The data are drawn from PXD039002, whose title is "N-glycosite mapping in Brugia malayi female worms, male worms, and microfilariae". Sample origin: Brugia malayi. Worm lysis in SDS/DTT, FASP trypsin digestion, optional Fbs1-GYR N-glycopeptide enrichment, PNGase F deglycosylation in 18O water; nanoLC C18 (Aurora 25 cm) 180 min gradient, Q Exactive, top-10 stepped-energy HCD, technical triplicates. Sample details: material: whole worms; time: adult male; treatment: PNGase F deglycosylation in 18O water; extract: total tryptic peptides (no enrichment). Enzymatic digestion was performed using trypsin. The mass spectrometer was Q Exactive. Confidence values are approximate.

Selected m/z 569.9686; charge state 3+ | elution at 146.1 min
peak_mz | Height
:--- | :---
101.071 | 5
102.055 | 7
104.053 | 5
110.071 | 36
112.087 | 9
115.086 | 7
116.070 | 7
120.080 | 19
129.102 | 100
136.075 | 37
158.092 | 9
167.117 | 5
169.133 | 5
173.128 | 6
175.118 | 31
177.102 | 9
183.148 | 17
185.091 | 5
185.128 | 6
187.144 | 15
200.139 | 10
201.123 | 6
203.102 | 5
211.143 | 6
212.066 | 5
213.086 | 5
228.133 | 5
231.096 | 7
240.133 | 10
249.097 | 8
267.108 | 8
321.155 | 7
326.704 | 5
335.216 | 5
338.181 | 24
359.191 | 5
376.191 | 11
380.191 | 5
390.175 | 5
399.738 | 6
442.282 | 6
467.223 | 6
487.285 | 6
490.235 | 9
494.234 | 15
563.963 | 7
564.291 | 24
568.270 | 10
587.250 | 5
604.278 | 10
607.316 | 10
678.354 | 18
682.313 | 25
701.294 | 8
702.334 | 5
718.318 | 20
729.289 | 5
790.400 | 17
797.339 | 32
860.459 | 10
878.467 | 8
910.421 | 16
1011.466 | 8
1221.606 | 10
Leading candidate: KTEKPITLDNTEYR
Estimated probability: 99%
Theoretical neutral mass: 1706.8839 Da
Mass error: +0.0 ppm
Neutral mass: 1706.884 Da
Peptide ends: one end was not made by the enzyme
Ion assignments:
m/z 175.12: y1
m/z 338.18: y2
m/z 467.22: y3
m/z 568.27: y4
m/z 682.31: y5
m/z 797.34: y6
m/z 910.42: y7
m/z 1011.47: y8
m/z 1221.61: y10
m/z 790.40: y13++
m/z 359.19: b3
m/z 487.29: b4
m/z 399.74: b7++
m/z 158.09: y1-NH3
m/z 321.16: y2-NH3
m/z 563.96: p-H2O+++
m/z 564.29: p-NH3+++
m/z 102.06: imm E
m/z 112.09: imm R-NH3
m/z 136.08: imm Y